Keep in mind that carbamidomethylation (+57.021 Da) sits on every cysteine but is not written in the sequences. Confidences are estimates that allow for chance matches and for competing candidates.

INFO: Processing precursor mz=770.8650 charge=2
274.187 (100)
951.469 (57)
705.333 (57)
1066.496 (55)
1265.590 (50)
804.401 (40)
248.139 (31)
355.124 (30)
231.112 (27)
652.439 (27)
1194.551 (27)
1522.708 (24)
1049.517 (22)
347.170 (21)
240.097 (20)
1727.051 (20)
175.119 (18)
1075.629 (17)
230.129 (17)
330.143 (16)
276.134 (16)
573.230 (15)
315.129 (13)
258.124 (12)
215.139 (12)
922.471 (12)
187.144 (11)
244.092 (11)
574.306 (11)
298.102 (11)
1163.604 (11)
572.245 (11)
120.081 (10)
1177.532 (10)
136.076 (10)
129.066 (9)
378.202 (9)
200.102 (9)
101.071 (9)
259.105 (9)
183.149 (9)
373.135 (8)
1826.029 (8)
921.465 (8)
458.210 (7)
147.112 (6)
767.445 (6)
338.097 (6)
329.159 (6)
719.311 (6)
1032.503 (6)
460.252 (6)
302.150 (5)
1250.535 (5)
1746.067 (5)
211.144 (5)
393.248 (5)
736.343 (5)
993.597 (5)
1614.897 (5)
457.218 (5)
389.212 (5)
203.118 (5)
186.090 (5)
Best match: QFAQDFVMNADVR
Match confidence: 99%
PTMs: none
Formula: C67H101N19O21S
Calculated mass: 1539.7140 Da
Matched intensity: 60%
What each peak is:
- 175.12: y1
- 274.19: y2
- 389.21: y3
- 460.25: y4
- 705.33: y6
- 804.40: y7
- 951.47: y8
- 1066.50: y9
- 1194.55: y10
- 1265.59: y11
- 276.13: b2
- 347.17: b3
- 1177.53: y10-NH3
- 258.12: b2-H2O
- 259.11: b2-NH3
- 329.16: b3-H2O
- 330.14: b3-NH3
- 457.22: b4-H2O
- 572.25: b5-H2O
- 573.23: b5-NH3
- 719.31: b6-H2O
- 101.07: a1
- 248.14: a2
- 200.10: internal AQ
- 244.09: internal QD
- 315.13: internal AQD
- 120.08: imm(F)

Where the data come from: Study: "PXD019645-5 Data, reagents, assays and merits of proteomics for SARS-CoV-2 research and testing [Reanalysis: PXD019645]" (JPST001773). Cell lysate digested and fractionated offline (about 48 fractions); fractions analysed by LC-MS/MS on an Orbitrap Fusion Lumos, processed with MaxQuant. For digestion, trypsin was used. The instrument in this experiment was Orbitrap Fusion Lumos.